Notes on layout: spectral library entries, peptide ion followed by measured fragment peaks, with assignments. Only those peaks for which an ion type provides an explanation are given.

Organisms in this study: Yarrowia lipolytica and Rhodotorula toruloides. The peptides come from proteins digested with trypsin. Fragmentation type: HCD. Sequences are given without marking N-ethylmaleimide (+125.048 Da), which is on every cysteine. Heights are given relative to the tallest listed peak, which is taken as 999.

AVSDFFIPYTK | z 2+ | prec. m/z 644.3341
120.080 134 immonium F
129.101 24 y1-H2O
136.074 22 immonium Y
143.117 644 a2
147.112 47 y1
171.112 291 b2
203.066 50 internal SD
230.149 25 a3
248.159 75 y2
258.144 56 b3
267.147 34 internal FF-CO
295.145 35 internal FF
350.133 101 internal SDF
355.157 22 b4-H2O
362.170 30 internal PYT
373.172 45 b4
408.231 23 internal FFI
411.223 33 y3
458.250 35 y7(2+)
490.269 38 y4-H2O
492.246 32 a5
497.204 79 internal SDFF
502.226 24 b5-H2O
508.276 999 y4
520.244 35 b5
621.360 196 y5
667.313 35 b6
768.429 264 y6
915.497 268 y7
1030.525 150 y8
1117.556 877 y9
Probability: 0.99

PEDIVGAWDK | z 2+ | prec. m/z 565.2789
129.102 82 y1-H2O
130.086 62 y1-NH3
147.112 135 y1
159.091 98 immonium W
199.107 547 a2
201.123 25 internal DI-CO
227.102 441 b2
228.134 26 internal VGA
229.118 19 internal DI
244.129 28 y2-H2O
245.076 22 internal ED
262.140 205 y2
302.113 45 internal WD
315.146 16 internal GAW
342.130 685 b3
358.161 25 internal EDI
373.149 17 internal AWD
385.208 23 internal DIVG
414.213 25 internal VGAW
427.219 245 a4
430.173 48 internal GAWD
448.219 251 y3
452.233 30 y8(2+)
455.214 294 b4
519.255 94 y4
526.286 65 a5
554.283 99 b5
556.275 88 precursor-H2O(2+)
576.278 609 y5
611.307 16 b6
654.345 28 a7
664.330 17 b7-H2O
675.346 601 y6
682.338 50 b7
788.430 244 y7
840.422 16 a8
868.416 20 b8
885.440 15 y8-H2O
886.423 18 y8-NH3
903.455 999 y8
983.447 48 b9
1014.485 88 y9-H2O
1032.498 699 y9
Probability: 0.99